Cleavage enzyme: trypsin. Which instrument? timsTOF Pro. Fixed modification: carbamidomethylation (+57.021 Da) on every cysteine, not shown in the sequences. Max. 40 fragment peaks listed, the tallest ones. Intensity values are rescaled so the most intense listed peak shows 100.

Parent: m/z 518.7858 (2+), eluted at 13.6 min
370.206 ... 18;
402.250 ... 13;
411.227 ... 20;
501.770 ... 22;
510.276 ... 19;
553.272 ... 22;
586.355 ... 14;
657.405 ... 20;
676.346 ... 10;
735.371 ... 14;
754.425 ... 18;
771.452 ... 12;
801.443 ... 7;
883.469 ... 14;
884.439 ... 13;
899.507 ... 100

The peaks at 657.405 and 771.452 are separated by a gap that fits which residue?
The gap equals 114.047 and corresponds to asparagine (N), which has a residue mass of 114.043.

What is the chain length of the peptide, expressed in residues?
Peptide length = 9 residues.

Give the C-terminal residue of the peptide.
That is arginine (R).

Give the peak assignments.
402.250 y3 | 657.405 y6 | 771.452 y7 | 899.507 y8 | 754.425 y7-NH3 | 510.276 precursor-NH3++ | 370.206 internal NAIA

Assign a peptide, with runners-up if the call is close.
HQNAIALNR (confident, 99%)

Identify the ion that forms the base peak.
Peak at m/z 899.507, assigned y8: the last 8 residues (QNAIALNR), charge 1+.

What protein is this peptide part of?
histidine kinase (SAMN05444388_11182, A0A1M5TDG4), residues 289 to 297; it is shared, with other genes numbering 1.

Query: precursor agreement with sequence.
Calculated m/z 518.7860 implies an error of -0.3 ppm.

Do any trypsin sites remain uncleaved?
No site was missed.